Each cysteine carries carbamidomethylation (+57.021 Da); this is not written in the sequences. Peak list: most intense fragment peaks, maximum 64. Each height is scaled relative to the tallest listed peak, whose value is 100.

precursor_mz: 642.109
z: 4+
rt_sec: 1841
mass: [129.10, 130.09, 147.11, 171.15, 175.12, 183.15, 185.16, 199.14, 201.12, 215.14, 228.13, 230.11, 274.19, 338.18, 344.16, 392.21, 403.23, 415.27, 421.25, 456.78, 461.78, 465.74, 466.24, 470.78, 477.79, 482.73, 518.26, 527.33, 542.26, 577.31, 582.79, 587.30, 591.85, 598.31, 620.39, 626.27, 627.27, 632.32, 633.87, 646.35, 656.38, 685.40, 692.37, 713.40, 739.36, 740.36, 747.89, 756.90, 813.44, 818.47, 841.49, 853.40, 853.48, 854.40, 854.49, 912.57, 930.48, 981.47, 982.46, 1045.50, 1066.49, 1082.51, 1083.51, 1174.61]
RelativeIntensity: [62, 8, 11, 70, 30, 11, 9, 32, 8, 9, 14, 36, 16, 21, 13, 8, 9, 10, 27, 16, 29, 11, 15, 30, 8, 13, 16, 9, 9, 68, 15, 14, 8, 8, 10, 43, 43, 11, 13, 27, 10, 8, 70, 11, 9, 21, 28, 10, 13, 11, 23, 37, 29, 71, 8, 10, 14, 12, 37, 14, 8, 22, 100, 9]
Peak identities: y1 (175.12), y2 (274.19), y6++ (392.21), y3 (403.23), b7++ (421.25), b8-H2O++ (461.78), y7++ (465.74), b8++ (470.78), y4 (518.26), b4 (527.33), y9++ (587.30), b10++ (591.85), y5 (646.35), b5 (656.38), a6 (685.40), y11++ (692.37), b6 (713.40), y12-H2O++ (747.89), y12++ (756.90), y13++ (813.44), b14++ (818.47), b7 (841.49), y7 (930.48), y8 (1045.50)
Putative IDs:
* KLREEGKVIEPLKDFHKDEVR, very strong, 99%
PTMs: none
Theoretical neutral mass: 2564.4075 Da
Share of listed intensity explained: 32%
Protein: GMP synthase [glutamine-hydrolyzing] (GMPS, P49915)
Measured neutral mass: 2564.407 Da

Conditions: The biological source of the sample is Homo sapiens. Conditions of this sample: clinical group: histologically normal; time: fetal; material: ovary; extract: basic reversed-phase peptide fractionation; method: basic reversed-phase fractionation, LTQ Orbitrap Elite; fraction: 05. Peptides were generated by digestion with trypsin. Fragment ions were generated by HCD.